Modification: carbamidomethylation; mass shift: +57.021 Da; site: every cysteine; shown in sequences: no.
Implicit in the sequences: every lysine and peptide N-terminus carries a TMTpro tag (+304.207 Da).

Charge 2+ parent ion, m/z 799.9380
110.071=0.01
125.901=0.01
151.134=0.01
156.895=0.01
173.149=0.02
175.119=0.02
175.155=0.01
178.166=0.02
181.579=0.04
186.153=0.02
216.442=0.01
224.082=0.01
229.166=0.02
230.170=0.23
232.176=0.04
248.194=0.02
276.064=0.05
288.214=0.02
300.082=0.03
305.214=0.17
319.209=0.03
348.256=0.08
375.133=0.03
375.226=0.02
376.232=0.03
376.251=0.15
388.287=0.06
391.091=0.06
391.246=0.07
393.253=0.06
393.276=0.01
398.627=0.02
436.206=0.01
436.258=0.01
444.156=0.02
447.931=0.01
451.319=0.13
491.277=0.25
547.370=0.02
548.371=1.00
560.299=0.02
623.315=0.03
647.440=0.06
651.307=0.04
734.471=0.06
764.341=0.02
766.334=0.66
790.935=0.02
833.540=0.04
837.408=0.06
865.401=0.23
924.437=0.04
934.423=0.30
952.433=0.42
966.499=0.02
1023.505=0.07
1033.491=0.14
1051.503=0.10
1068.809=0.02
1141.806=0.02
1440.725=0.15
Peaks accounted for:
| m/z | ion |
|---|---|
| 276.064 | int DC |
| 305.214 | intact tag |
| 348.256 | a1 |
| 375.133 | int CDV |
| 376.251 | b1 |
| 391.091 | int DCD |
| 451.319 | y1 |
| 491.277 | b2 |
| 548.371 | y2 |
| 623.315 | a3 |
| 647.440 | y3 |
| 651.307 | b3 |
| 734.471 | y4 |
| 766.334 | b4 |
| 790.935 | prec-H2O^2 |
| 833.540 | y5 |
| 837.408 | a5 |
| 865.401 | b5 |
| 924.437 | a6 |
| 934.423 | b6-H2O |
| 952.433 | b6 |
| 1023.505 | a7 |
| 1033.491 | b7-H2O |
| 1051.503 | b7 |
Peptide: ADCDVSVPK (near certain)
Mods: only the fixed ones
Elemental formula: C56[13C]14H117N13[15N]4O22S
Calculated monoisotopic mass: 1597.8631 Da
Precursor error: -1.0 ppm
Intensity explained: 78%
Bond coverage: 8 of 8
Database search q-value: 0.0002
Taxon: Mus musculus
Measured neutral mass: 1597.861 Da
Order not fixed by the main ion series: none

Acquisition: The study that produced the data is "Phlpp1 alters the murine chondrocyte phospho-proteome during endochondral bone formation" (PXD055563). The sample was obtained from Mus musculus. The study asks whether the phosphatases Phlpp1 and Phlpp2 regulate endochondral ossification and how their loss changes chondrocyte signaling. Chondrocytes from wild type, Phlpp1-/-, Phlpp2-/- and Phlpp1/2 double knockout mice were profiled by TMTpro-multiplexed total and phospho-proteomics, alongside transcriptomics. The proteins underwent trypsin digestion. Spectra from Orbitrap Fusion Lumos.